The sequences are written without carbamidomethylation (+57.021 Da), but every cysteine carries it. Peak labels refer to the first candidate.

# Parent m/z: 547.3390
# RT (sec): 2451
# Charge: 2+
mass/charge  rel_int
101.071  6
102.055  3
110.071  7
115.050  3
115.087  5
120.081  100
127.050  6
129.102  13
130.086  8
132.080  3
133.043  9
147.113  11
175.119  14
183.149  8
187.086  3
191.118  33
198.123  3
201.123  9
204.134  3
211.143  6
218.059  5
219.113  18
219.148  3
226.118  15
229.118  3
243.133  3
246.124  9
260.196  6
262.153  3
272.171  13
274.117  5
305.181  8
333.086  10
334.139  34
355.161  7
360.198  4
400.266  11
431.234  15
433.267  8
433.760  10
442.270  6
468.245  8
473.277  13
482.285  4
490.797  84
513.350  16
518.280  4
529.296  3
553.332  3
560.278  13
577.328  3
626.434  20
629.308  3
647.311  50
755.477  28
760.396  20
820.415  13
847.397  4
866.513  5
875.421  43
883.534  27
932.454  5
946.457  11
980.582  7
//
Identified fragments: 175.119 = y1, 272.171 = y2, 400.266 = y3, 513.350 = y4, 626.434 = y5, 755.477 = y6, 883.534 = y7, 442.270 = y7^2, 980.582 = y8, 490.797 = y8^2, 211.143 = b2, 468.245 = b4, 866.513 = y7-NH3, 433.267 = y7-H2O^2, 433.760 = y7-NH3^2, 482.285 = y8-NH3^2, 183.149 = a2, 355.161 = int PQE, 101.071 = immonium Q, 102.055 = immonium E
Call: LPQELLKPR
Certainty: 99%
Modifications: none; Elemental formula: C50H88N14O13; Calculated monoisotopic mass: 1092.6655 Da; Error: -1.9 ppm; Intensity explained: 35%; Protein: Laminin subunit alpha-3 (LAMA3, Q16787); Position in protein: 3001-3009; Measured neutral mass: 1092.663 Da; Order taken from the database: none
Probable co-eluting peptide: FADLSEAANR (2+), giving 219.113 = b2, 334.139 = b3, 360.198 = y3, 431.234 = y4, 560.278 = y5, 647.311 = y6, 760.396 = y7, 875.421 = y8, 946.457 = y9

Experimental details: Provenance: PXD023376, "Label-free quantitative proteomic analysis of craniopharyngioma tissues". Organism(s): Homo sapiens. Proteolysis: trypsin. Tandem mass spectra were obtained on Q Exactive Plus by means of HCD fragmentation.